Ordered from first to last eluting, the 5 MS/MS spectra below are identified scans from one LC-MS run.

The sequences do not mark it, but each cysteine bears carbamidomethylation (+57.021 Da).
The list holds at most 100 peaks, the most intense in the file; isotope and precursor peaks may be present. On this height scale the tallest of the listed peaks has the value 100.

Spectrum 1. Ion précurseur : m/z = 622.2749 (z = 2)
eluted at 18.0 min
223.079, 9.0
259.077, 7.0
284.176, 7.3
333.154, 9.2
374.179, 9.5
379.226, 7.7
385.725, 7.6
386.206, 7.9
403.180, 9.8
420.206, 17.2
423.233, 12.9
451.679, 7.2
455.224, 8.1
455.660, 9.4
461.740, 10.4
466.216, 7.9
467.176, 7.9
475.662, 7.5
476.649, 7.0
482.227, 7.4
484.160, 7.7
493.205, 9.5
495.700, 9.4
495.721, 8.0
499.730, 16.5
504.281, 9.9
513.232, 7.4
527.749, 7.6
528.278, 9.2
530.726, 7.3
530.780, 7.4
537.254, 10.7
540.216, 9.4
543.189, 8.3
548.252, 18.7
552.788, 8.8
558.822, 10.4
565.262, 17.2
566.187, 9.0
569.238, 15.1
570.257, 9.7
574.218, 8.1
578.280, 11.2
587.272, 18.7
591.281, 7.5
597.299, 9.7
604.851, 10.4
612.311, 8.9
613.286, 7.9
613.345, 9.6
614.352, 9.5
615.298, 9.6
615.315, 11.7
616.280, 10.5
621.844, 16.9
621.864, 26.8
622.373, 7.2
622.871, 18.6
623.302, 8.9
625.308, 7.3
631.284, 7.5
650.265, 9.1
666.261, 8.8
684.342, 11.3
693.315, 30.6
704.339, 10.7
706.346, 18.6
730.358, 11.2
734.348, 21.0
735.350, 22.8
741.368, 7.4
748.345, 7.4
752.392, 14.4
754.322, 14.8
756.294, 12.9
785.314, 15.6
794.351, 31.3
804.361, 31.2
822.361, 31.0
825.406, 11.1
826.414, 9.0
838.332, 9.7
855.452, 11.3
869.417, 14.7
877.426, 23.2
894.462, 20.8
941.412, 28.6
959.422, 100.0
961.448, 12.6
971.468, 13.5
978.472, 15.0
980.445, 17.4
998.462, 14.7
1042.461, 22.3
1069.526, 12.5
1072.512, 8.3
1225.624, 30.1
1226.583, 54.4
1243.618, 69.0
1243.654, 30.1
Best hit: NSTFSEM[+15.9949]FHK (good, 90%)
Mods: oxidation on M7; Cleavages seen: 6 of 9
Explained peaks: y2 = 284.18, y8-NH3++ = 513.23, b9-H2O++ = 540.22, y9++ = 565.26, y4 = 578.28, b6 = 666.26, y6 = 794.35, y7-CH4SO = 877.43, y7 = 941.41, y8-CH4SO = 978.47, y8 = 1042.46

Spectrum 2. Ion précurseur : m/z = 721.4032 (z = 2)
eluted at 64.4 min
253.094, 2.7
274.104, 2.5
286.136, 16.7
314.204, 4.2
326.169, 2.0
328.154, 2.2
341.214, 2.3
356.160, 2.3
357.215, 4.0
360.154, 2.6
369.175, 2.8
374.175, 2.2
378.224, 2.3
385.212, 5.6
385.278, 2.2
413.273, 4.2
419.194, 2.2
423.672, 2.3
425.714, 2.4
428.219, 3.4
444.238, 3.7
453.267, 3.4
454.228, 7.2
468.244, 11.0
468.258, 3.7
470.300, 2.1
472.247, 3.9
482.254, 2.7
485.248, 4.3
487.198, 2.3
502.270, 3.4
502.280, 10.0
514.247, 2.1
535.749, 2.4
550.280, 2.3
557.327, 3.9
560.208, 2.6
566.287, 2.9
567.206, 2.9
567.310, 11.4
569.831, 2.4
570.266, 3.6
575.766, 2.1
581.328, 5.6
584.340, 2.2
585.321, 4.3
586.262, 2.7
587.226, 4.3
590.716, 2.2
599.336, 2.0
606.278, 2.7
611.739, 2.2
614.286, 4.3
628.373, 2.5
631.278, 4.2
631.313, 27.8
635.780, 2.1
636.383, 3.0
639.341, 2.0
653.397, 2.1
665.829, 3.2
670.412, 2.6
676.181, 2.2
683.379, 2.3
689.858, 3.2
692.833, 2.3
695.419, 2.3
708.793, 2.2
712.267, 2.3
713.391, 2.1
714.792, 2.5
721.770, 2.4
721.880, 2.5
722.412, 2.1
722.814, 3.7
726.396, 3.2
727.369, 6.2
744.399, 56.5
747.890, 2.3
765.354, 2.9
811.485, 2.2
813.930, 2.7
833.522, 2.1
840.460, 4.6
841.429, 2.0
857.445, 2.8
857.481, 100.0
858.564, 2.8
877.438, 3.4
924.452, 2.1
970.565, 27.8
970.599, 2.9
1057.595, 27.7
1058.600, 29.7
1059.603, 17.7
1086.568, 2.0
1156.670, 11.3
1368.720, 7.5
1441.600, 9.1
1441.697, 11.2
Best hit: GEVVSILLEQQAR (firm, 99%)
Mods: none; Cleavages seen: 8 of 12
Explained peaks: b3 = 286.14, internal-SIL = 314.20, b4 = 385.21, internal-VSIL = 413.27, b5-H2O = 454.23, b5 = 472.25, y4-NH3 = 485.25, y4 = 502.27, a6 = 557.33, b6-H2O = 567.31, y10-H2O++ = 569.83, b6 = 585.32, y5-NH3 = 614.29, y11++ = 628.37, y5 = 631.31, y6-H2O = 726.40, y6-NH3 = 727.37, y6 = 744.40, b8 = 811.49, y7-NH3 = 840.46, y7 = 857.48, y8 = 970.57, y9 = 1057.60, y9 isotope = 1058.60, y9 2nd isotope = 1059.60, y10 = 1156.67

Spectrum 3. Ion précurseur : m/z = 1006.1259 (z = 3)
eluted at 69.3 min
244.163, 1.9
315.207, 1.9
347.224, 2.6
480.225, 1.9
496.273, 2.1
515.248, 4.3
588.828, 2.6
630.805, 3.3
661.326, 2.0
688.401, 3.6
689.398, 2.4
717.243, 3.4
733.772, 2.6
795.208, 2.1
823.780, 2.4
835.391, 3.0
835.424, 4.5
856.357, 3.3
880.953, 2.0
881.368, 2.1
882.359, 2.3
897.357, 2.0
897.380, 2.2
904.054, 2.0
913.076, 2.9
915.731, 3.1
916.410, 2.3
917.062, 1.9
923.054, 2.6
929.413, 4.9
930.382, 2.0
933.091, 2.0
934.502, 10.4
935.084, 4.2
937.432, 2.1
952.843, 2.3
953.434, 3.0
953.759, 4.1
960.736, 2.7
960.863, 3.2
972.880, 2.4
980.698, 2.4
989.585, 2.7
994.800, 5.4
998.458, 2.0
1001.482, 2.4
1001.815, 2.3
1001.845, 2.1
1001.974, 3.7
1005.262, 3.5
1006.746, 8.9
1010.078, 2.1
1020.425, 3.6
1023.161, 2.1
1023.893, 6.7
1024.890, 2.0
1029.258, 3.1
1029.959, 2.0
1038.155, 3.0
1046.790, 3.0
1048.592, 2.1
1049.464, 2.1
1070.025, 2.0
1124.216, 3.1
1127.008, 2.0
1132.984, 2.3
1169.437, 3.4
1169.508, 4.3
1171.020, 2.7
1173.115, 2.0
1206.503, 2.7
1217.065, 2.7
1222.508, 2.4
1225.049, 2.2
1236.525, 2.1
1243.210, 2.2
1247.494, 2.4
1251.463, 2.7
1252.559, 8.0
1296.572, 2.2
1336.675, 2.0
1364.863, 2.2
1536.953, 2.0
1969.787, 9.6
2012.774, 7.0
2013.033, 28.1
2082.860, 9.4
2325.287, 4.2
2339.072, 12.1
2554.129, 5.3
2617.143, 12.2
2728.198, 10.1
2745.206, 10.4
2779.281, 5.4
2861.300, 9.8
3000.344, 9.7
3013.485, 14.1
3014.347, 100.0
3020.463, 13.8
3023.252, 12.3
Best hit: SAIQDYSDEGTHQYDMQIVM[+15.9949]NLNTVK (good, 90%)
Mods: oxidation on M20; Cleavages seen: 10 of 25
Explained peaks: a3 = 244.16, y3 = 347.22, b5 = 515.25, y6 = 688.40, y6 isotope = 689.40, y7 = 835.42, y8 = 934.50, y24+++ = 953.43, b17 = 1969.79, b18 = 2082.86, y20 = 2339.07, y22 = 2617.14, y23-NH3 = 2728.20, y23 = 2745.21

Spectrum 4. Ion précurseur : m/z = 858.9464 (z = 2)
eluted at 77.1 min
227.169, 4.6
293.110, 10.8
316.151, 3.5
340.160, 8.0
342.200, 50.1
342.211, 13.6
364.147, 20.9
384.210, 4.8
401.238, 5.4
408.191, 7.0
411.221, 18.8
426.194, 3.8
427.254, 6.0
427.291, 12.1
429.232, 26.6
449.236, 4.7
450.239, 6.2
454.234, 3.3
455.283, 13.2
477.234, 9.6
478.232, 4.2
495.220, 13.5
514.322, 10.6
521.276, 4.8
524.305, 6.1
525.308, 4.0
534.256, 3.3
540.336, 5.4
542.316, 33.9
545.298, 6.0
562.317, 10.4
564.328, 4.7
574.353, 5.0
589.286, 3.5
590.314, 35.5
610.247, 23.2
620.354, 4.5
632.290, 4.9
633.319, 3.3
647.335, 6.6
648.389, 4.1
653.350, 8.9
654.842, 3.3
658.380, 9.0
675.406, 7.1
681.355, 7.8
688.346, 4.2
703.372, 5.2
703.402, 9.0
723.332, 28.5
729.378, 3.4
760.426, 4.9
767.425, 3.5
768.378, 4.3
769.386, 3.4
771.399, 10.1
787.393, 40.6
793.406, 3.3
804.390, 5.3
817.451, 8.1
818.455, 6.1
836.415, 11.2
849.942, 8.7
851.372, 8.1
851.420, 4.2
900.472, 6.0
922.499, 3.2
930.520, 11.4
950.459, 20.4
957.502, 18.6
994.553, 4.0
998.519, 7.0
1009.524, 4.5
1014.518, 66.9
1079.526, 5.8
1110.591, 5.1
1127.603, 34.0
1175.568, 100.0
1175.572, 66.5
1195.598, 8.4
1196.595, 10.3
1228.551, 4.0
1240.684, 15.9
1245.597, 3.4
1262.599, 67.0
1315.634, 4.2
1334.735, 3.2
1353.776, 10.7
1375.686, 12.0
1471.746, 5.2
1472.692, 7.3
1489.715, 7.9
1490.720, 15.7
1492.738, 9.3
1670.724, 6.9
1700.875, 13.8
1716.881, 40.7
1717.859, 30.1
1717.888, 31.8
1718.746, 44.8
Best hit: LIDLSPQNLLDCSTK (firm, 98%)
Mods: only the fixed ones; Cleavages seen: 9 of 14
Explained peaks: internal-DLS = 316.15, internal-PQN = 340.16, b3 = 342.20, a4 = 427.29, internal-IDLS = 429.23, b4 = 455.28, y4 = 495.22, a5 = 514.32, b5-H2O = 524.31, b5-H2O isotope = 525.31, b5 = 542.32, y5 = 610.25, internal-PQNLLD = 681.36, y12++ = 688.35, y6 = 723.33, b7 = 767.43, y7 = 836.42, prec-H2O++ = 849.94, y8 = 950.46, b9 = 994.55, y10 = 1175.57, y11 = 1262.60, y12 = 1375.69, y13-H2O = 1472.69, y13 = 1490.72, prec = 1716.88, prec isotope = 1717.89
Probable second peptide in the scan: MLYLADSGQSSVGLFK [z=2] - b3 = 408.19, b4 = 521.28, y9 = 922.50, y10 = 1009.52, y12 = 1195.60, y14 = 1471.75

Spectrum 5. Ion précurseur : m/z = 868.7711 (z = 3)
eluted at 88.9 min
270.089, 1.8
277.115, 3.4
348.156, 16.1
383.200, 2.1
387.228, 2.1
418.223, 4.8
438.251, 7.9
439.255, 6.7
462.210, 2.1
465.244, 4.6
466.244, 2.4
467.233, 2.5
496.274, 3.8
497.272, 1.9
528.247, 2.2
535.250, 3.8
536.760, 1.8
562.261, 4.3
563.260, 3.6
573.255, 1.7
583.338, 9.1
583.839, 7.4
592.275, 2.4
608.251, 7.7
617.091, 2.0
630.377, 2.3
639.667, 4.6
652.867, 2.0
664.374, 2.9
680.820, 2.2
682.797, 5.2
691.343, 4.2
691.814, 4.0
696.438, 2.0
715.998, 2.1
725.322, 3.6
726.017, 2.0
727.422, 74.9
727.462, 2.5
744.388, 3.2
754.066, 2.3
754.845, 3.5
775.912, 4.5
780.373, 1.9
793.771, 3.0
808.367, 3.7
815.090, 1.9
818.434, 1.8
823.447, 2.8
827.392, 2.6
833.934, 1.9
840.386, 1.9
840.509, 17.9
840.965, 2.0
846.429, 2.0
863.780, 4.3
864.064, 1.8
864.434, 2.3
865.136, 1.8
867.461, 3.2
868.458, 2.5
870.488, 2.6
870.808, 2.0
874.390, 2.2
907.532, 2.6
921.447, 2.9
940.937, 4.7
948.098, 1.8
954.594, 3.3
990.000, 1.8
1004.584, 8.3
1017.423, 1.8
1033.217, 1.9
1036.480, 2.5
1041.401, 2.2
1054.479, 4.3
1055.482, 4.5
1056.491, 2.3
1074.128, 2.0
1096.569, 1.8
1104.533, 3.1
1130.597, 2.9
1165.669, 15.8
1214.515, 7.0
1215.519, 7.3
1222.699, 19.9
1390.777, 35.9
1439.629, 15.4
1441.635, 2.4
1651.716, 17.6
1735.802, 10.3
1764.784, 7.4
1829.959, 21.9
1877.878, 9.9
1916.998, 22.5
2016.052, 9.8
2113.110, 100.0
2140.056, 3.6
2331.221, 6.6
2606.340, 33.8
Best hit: EVHVMETLDCPAGPDIIPIVGWR (firm, 98%)
Mods: only the fixed ones; Cleavages seen: 11 of 22
Explained peaks: y3 = 418.22, internal-PDII = 439.26, b4 = 465.24, b4 isotope = 466.24, y10++ = 583.34, y10++ isotope = 583.84, y5 = 630.38, b12-H2O++ = 682.80, b12++ = 691.81, b6 = 725.32, y6 = 727.42, y14++ = 775.91, b7-H2O = 808.37, y7 = 840.51, b8-H2O = 921.45, b9-H2O = 1036.48, b9 = 1054.48, b9 isotope = 1055.48, b9 2nd isotope = 1056.49, y10 = 1165.67, b10 = 1214.52, b10 isotope = 1215.52, y11 = 1222.70, y13 = 1390.78, b13 = 1439.63, b15 = 1651.72, b16 = 1764.78, b17 = 1877.88, y19 = 2140.06

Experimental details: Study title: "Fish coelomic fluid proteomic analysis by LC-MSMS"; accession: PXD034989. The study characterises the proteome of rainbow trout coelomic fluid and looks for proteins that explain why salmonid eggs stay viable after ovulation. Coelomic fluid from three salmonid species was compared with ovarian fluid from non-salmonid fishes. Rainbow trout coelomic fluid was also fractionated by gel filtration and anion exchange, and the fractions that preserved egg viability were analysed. Proteolytic enzyme: trypsin. MS instrument: timsTOF Pro.